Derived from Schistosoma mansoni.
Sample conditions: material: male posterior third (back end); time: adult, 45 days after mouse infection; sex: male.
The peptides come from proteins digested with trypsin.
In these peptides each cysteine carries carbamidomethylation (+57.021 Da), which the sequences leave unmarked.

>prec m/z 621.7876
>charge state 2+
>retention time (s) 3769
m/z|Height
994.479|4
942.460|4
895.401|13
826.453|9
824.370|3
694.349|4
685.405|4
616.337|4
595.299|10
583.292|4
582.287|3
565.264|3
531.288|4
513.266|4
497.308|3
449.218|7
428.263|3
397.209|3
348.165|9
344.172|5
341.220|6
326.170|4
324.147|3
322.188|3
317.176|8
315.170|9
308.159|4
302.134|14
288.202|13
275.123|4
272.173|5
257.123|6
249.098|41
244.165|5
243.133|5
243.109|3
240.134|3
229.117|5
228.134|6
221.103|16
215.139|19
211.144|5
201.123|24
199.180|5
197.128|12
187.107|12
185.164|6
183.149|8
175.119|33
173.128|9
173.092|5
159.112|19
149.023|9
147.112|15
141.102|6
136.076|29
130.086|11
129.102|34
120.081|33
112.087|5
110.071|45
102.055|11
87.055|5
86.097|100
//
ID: [-17.0265]-QHVANDYAWR
Posterior probability: 0.99
Modifications: cyclisation to pyroglutamate on the N-terminus
Chemical formula: C56H75N17O16
Monoisotopic mass: 1241.5578 Da
Precursor error: +2.3 ppm
Backbone bonds with an ion: 5 of 9
Source protein: Alpha-mannosidase (A0A3Q0KLW3)
Taxon: Schistosoma mansoni
Precursor neutral mass: 1241.561 Da
Peak assignments: 110.071 imm H, 249.098 b2, 175.119 y1, 136.076 imm Y, 221.103 a2, 895.401 y7, 595.299 y4, 348.165 b3, 112.087 imm R-NH3, 87.055 imm N, 344.172 y2-NH3, 994.479 y8, 824.370 y6